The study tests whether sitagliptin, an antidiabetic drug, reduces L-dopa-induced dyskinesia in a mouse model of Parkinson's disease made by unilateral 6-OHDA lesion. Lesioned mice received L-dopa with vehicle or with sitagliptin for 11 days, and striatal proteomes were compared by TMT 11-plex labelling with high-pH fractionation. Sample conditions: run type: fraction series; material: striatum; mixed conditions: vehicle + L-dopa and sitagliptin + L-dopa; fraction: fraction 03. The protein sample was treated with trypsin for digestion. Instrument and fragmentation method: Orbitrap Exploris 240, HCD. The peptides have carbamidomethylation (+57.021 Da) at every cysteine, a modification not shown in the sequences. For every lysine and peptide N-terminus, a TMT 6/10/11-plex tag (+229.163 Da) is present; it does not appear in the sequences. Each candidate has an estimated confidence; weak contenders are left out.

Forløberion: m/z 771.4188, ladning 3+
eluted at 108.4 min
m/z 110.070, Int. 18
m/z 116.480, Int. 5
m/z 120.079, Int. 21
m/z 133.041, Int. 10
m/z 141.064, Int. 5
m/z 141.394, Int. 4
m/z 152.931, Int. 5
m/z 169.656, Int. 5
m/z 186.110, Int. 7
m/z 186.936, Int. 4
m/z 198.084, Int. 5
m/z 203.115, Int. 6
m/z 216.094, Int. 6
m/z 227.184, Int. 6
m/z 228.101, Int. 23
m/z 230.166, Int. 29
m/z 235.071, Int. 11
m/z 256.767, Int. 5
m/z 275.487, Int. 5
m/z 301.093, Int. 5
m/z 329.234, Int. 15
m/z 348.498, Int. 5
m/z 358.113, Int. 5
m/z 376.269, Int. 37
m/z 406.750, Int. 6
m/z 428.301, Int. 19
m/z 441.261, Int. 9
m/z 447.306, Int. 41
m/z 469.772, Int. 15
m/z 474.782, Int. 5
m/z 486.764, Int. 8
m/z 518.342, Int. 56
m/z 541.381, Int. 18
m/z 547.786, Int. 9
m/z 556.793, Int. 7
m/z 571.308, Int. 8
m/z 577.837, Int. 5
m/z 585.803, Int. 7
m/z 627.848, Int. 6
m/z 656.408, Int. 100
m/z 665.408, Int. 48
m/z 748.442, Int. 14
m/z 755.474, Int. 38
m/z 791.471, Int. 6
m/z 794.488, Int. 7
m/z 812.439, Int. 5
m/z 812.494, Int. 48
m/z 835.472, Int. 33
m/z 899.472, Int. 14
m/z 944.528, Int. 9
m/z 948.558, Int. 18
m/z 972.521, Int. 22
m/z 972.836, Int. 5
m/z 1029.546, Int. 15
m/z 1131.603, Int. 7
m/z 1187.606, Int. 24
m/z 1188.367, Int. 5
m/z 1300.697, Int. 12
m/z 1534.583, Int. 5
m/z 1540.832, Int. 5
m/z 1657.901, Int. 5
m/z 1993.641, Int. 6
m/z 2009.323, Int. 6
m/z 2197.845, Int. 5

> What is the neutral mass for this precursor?
By the relation M = (m/z − 1.00728) × 3, M is 2311.235 Da.

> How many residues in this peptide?
Residue count: 18.

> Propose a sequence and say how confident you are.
{"VVLDVGCGTGILSM(+15.99)FAAK": "near certain, 99%"}

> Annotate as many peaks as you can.
120.079 immonium F | 133.041 immonium C(cam) | 198.084 internal GTG-H2O | 216.094 internal GTG | 230.166 intact tag | 235.071 internal SM(+15.99) | 329.234 b1+ | 376.269 y1+ | 428.301 b2+ | 447.306 y2+ | 518.342 y3+ | 541.381 b3+ | 656.408 b4+ | 665.408 y4+ | 748.442 y5-CH4SO+ | 755.474 b5+ | 794.488 b6-H2O+ | 812.439 y5+ | 812.494 b6+ | 835.472 y6-CH4SO+ | 899.472 y6+ | 944.528 a7+ | 948.558 y7-CH4SO+ | 972.521 b7+ | 1029.546 b8+ | 1187.606 b10+ | 1300.697 b11+

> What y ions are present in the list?
y1, y2, y3, y4, y5 and y6.

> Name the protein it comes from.
Protein arginine N-methyltransferase 3 (Prmt3, Q922H1), residues 255 to 272.

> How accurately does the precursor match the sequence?
From the calculated m/z, 771.4301, an error of -14.7 ppm follows.